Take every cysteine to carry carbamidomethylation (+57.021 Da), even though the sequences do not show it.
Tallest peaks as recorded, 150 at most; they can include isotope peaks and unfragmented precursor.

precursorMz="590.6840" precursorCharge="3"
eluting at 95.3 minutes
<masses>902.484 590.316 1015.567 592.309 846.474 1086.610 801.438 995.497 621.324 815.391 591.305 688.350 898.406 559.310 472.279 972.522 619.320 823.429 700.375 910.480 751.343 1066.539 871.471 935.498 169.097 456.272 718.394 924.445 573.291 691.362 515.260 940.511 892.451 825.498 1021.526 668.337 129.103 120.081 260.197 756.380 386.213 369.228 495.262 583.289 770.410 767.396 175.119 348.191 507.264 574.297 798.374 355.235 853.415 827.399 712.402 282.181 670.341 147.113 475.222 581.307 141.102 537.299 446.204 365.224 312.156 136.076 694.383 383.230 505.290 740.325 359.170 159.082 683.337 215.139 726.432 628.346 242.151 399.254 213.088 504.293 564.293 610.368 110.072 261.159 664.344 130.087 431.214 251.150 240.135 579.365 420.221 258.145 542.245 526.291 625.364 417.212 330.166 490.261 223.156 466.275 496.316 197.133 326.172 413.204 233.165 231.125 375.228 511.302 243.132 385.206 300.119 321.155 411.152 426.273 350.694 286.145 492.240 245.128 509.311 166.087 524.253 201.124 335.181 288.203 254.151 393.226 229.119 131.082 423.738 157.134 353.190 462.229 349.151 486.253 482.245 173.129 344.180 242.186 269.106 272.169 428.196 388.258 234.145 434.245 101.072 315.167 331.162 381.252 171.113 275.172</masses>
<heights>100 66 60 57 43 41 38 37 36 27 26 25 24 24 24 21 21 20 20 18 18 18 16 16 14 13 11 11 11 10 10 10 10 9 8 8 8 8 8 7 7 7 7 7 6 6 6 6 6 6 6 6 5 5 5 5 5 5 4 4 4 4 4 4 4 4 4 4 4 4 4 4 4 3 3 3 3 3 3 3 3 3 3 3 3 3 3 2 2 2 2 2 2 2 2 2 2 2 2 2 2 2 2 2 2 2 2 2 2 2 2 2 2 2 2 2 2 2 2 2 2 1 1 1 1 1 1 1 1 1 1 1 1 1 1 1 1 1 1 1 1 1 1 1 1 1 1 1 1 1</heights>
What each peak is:
147.113: y1
621.324: y5
846.474: y7
423.738: y7++
353.190: b3
466.275: b4
579.365: b5
726.432: b6
825.498: b7
129.103: y1-H2O
130.087: y1-NH3
335.181: b3-H2O
110.072: H immonium
120.081: F immonium
136.076: Y immonium
Possible sequences:
* SKHILFVVPKPDVYK - highly likely, 90%
Elemental formula: C86H136N20O20
Monoisotopic mass: 1769.0240 Da
Explained intensity: 10%
Bond coverage: 8 of 14
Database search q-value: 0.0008
Protein match: NAC domain-containing protein (BN1205_043715, A0A125YY49)
Location: 74-88
Measured neutral mass: 1769.030 Da

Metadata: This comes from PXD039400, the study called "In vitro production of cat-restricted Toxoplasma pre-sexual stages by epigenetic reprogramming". The study's record names Homo sapiens and Toxoplasma gondii RH. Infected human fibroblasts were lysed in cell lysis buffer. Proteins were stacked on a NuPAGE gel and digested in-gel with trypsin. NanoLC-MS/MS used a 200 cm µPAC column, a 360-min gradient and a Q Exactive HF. Sample conditions: strain: RH AP2XII-1 mAID / AP2XI-2 mAID; material: infected human foreskin fibroblast cells; genotype: AP2XII-1 and AP2XI-2 conditional double knockdown (auxin-inducible degron); treatment: indole-3-acetic acid (AP2 depletion); time: 48 h; medium: DMEM with 10% fetal bovine serum. The enzyme used for digestion was trypsin. The spectra were recorded on Q Exactive HF.